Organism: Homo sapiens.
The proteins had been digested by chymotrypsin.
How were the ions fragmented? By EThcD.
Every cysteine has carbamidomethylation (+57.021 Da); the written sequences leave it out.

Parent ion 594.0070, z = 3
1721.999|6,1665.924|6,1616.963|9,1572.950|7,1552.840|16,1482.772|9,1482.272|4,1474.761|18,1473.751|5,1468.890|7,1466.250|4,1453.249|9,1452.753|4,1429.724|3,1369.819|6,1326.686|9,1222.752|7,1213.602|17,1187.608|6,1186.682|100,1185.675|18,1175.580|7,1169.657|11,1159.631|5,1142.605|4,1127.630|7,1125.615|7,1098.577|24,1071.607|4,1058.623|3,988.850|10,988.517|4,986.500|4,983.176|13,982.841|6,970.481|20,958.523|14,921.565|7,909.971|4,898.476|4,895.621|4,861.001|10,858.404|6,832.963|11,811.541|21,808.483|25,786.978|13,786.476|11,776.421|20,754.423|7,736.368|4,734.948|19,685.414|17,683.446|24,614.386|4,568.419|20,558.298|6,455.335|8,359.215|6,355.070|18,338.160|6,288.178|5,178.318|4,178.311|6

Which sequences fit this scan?
* VIKPIDKKAPDFVFY - 99%

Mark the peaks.
c4 = 455.34 | c5 = 568.42 | c6 = 683.45 | c12^2 = 685.41 | c13^2 = 734.95 | z13^2 = 776.42 | c14^2 = 808.48 | c7 = 811.54 | z14^2 = 832.96 | y7 = 858.40 | z8 = 970.48 | y8 = 986.50 | z9 = 1098.58 | z10 = 1213.60 | c11 = 1222.75 | z11 = 1326.69 | c12 = 1369.82 | c13 = 1468.89 | z13+H = 1552.84 | z14+H = 1665.92

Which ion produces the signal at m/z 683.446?
For m/z 683.446, the assignment is c6: the first 6 residues (VIKPID), charge 1+.

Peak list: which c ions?
c4, c5, c6, c7, c11, c12, c13 and c14.

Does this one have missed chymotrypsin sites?
It contains 2, located after F12 and F14.

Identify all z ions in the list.
z8, z9, z10, z11, z13 and z14.